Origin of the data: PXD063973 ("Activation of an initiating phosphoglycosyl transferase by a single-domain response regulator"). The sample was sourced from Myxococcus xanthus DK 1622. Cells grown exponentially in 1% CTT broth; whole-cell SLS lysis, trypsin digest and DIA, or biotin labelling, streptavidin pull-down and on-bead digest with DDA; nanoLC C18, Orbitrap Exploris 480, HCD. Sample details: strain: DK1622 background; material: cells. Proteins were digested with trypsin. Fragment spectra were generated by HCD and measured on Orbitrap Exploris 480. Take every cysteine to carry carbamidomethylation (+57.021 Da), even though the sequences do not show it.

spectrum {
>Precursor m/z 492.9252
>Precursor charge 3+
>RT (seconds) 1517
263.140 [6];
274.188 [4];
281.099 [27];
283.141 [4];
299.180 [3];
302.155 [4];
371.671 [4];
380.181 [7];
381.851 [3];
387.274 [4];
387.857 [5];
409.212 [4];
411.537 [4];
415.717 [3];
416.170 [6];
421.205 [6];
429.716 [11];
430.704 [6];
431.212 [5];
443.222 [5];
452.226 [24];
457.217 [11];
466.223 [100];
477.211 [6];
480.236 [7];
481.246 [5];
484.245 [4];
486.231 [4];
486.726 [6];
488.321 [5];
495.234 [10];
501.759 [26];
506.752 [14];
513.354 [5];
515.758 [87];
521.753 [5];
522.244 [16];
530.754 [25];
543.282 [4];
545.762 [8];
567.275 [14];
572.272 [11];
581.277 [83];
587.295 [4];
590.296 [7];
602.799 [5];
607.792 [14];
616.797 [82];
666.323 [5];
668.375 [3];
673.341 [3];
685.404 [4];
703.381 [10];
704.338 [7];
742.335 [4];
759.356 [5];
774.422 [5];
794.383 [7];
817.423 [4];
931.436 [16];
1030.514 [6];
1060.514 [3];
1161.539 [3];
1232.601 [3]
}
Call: ATQDIHGAHVMALL, 99%
Modifications: none
Formula: C64H105N19O19S
Calculated monoisotopic mass: 1475.7555 Da
Mass error: -1.2 ppm
Explained intensity: 57%
Cleavages seen: 7 of 13
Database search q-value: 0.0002
Protein: Aconitate hydratase (acnA, Q1DCK3)
Measured neutral mass: 1475.754 Da
Specificity: one end was not made by the enzyme
Residues whose order the peaks leave open: A1-H6, G7-A8
Assignments: 283.141 = b3-H2O, 302.155 = int(VMA), 457.217 = b9-H2O²⁺, 466.223 = b9²⁺, 506.752 = b10-H2O²⁺, 515.758 = b10²⁺, 572.272 = b11-H2O²⁺, 581.277 = b11²⁺, 607.792 = b12-H2O²⁺, 616.797 = b12²⁺, 666.323 = b6, 673.341 = b13²⁺, 794.383 = b8, 931.436 = b9, 1030.514 = b10, 1161.539 = b11, 1232.601 = b12